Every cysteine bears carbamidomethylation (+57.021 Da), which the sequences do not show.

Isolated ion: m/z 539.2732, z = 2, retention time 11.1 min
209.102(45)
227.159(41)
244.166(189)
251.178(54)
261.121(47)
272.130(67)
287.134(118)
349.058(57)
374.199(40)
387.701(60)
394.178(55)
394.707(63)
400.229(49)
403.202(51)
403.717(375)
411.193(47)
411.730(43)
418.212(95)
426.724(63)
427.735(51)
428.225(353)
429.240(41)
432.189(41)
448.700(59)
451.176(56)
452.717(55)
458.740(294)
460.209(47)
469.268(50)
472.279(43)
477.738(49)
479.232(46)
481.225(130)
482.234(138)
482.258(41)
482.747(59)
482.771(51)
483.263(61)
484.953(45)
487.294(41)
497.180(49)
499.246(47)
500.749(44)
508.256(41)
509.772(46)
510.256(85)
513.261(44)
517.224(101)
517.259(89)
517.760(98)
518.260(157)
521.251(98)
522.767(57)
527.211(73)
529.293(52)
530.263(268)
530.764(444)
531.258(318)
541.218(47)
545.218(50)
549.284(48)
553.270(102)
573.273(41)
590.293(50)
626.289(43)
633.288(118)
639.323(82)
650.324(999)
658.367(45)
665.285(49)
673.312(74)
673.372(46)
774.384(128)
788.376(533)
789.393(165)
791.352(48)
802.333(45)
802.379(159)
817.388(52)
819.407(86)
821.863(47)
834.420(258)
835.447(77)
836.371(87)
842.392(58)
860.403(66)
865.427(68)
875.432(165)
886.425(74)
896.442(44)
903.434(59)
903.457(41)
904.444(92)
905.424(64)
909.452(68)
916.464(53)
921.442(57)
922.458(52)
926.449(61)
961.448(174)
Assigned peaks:
m/z 553.270: y5
m/z 650.324: y6
m/z 403.717: y7 2+
m/z 921.442: y8
m/z 428.225: b4
m/z 639.323: b7
m/z 802.379: b8
m/z 903.434: b9
m/z 479.232: y4-NH3
m/z 633.288: y6-NH3
m/z 789.393: y7-NH3
m/z 394.707: y7-H2O 2+
m/z 904.444: y8-NH3
m/z 452.717: y8-NH3 2+
m/z 961.448: y9-NH3
m/z 481.225: y9-NH3 2+
m/z 411.193: b4-NH3
m/z 508.256: b5-NH3
m/z 400.229: a4
m/z 774.384: a8
m/z 875.432: a9
m/z 530.263: precursor-H2O 2+
m/z 530.764: precursor-NH3 2+
Match: VGDRPGGYTR [secure]
Modified residues: none | Chemical formula: C45H72N16O15 | Calculated mass: 1076.5363 Da | Mass error: -4.1 ppm | Backbone bonds with an ion: 7 of 9 | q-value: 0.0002 | Precursor neutral mass: 1076.532 Da

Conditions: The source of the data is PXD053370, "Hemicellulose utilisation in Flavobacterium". Origin (species): Flavobacterium sp. F52. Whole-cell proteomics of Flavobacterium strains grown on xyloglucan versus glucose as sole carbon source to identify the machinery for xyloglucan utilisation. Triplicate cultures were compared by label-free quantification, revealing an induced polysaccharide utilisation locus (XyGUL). The sample: material: whole cells; medium: minimal A medium with glucose. Protein digestion was performed with trypsin. Note that the instrument was Orbitrap Fusion.